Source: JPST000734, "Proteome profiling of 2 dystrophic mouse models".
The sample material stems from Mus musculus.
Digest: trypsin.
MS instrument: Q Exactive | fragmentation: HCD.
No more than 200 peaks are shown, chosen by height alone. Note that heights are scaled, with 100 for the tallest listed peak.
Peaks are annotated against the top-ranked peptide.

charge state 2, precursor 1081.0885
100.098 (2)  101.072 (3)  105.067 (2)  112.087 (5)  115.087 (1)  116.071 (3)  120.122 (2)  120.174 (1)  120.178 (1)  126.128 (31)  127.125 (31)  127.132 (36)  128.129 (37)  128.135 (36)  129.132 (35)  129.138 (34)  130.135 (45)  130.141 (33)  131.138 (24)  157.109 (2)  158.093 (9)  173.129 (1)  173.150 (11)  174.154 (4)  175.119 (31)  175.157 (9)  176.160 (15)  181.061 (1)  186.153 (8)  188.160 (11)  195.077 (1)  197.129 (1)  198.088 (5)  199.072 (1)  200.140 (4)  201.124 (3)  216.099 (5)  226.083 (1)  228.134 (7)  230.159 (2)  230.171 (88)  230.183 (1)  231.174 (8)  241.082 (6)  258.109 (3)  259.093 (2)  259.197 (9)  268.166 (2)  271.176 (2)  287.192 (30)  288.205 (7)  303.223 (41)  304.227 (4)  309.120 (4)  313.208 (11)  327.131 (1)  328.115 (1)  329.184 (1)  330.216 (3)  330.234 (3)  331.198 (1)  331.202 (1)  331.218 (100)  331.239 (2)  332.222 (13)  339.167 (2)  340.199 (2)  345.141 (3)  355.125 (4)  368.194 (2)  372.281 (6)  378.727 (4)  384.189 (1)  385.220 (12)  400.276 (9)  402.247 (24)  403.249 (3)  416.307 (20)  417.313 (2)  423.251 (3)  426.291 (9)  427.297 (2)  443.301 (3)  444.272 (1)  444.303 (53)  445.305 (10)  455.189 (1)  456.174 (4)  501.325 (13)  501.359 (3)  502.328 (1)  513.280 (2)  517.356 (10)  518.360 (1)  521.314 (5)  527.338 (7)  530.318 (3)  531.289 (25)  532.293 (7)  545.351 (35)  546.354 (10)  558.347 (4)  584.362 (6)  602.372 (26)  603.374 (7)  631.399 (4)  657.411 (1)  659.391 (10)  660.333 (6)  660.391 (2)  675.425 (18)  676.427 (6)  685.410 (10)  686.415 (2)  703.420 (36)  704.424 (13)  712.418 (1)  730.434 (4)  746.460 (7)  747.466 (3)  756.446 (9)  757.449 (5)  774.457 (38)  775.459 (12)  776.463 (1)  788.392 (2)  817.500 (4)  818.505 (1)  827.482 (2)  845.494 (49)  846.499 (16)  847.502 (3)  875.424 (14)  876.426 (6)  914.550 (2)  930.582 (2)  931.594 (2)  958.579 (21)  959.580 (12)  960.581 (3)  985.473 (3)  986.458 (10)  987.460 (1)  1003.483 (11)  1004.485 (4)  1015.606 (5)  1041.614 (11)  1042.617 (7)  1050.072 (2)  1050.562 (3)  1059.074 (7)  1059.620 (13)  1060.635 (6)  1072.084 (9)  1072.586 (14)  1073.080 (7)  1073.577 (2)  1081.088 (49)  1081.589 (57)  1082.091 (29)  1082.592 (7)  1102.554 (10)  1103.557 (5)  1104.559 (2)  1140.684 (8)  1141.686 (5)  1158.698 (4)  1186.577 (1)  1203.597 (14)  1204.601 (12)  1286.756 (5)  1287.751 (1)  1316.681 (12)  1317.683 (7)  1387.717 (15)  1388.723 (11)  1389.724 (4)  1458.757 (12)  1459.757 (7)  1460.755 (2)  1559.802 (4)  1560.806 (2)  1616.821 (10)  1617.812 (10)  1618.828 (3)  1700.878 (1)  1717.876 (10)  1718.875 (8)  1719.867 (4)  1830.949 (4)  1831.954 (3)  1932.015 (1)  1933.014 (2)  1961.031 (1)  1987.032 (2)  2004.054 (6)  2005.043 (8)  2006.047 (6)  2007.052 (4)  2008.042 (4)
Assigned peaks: 101.072 [imm(Q)], 112.087 [imm(R-NH3)], 126.128 [tag reporter], 127.125 [tag reporter], 127.132 [tag reporter], 128.129 [tag reporter], 128.135 [tag reporter], 129.132 [tag reporter], 129.138 [tag reporter], 130.135 [tag reporter], 130.141 [tag reporter], 131.138 [tag reporter], 157.109 [y1-H2O], 158.093 [y1-NH3], 173.129 [int(TV-CO)], 175.119 [y1], 198.088 [int(QS-H2O)], 200.140 [int(VQ-CO)], 201.124 [int(TV)], 216.099 [int(QS)], 228.134 [int(VQ)], 230.171 [intact tag], 231.174 [intact tag iso1], 241.082 [int(EE-H2O)], 258.109 [int(QE)], 259.093 [int(EE)], 271.176 [y2-NH3], 288.205 [y2], 303.223 [a1], 304.227 [a1 iso1], 327.131 [int(SQE-H2O)], 329.184 [int(TVQ)], 331.218 [b1], 332.222 [b1 iso1], 345.141 [int(SQE)], 385.220 [y3-NH3], 402.247 [y3], 403.249 [y3 iso1], 416.307 [a2], 417.313 [a2 iso1], 426.291 [b2-H2O], 427.297 [b2-H2O iso1], 444.303 [b2], 445.305 [b2 iso1], 513.280 [y4-H2O], 517.356 [a3], 518.360 [a3 iso1], 527.338 [b3-H2O], 531.289 [y4], 532.293 [y4 iso1], 545.351 [b3], 546.354 [b3 iso1], 584.362 [b4-H2O], 602.372 [b4], 603.374 [b4 iso1], 660.333 [y5], 675.425 [a5], 676.427 [a5 iso1], 685.410 [b5-H2O], 686.415 [b5-H2O iso1], 703.420 [b5], 704.424 [b5 iso1], 746.460 [a6], 747.466 [a6 iso1], 756.446 [b6-H2O], 757.449 [b6-H2O iso1], 774.457 [b6], 775.459 [b6 iso1], 776.463 [b6 iso2], 788.392 [y6], 817.500 [a7], 818.505 [a7 iso1], 827.482 [b7-H2O], 845.494 [b7], 846.499 [b7 iso1], 847.502 [b7 iso2], 875.424 [y7], 876.426 [y7 iso1], 930.582 [a8], 958.579 [b8], 959.580 [b8 iso1], 960.581 [b8 iso2], 985.473 [y8-H2O], 986.458 [y8-NH3], 987.460 [y8-NH3 iso1], 1003.483 [y8], 1004.485 [y8 iso1], 1041.614 [b9-H2O], 1042.617 [b9-H2O iso1], 1059.620 [b9], 1072.084 [prec-H2O 2+], 1072.586 [prec-H2O 2+ iso1], 1073.080 [prec-H2O 2+ iso2], 1073.577 [prec-H2O 2+ iso3], 1081.088 [prec 2+], 1081.589 [prec 2+ iso1], 1082.091 [prec 2+ iso2], 1082.592 [prec 2+ iso3], 1102.554 [y9], 1103.557 [y9 iso1], 1104.559 [y9 iso2], 1140.684 [b10-H2O], 1141.686 [b10-H2O iso1], 1158.698 [b10], 1186.577 [y10-NH3], 1203.597 [y10], 1204.601 [y10 iso1], 1286.756 [b11], 1287.751 [b11 iso1], 1316.681 [y11], 1317.683 [y11 iso1], 1387.717 [y12], 1388.723 [y12 iso1], 1389.724 [y12 iso2], 1458.757 [y13], 1459.757 [y13 iso1], 1460.755 [y13 iso2], 1559.802 [y14], 1560.806 [y14 iso1], 1616.821 [y15], 1617.812 [y15 iso1], 1618.828 [y15 iso2], 1717.876 [y16], 1718.875 [y16 iso1], 1719.867 [y16 iso2], 1830.949 [y17], 1831.954 [y17 iso1]
Top candidate: (+229.16)-TLTGTAALTVQSQEENLR
Confidence: 99%
Modifications: a TMT 6/10/11-plex tag on the N-terminus
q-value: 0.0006
Source protein: Leukotriene A-4 hydrolase (Lta4h, P24527)
Protein's organism: Mus musculus
Measured neutral mass: 2160.162 Da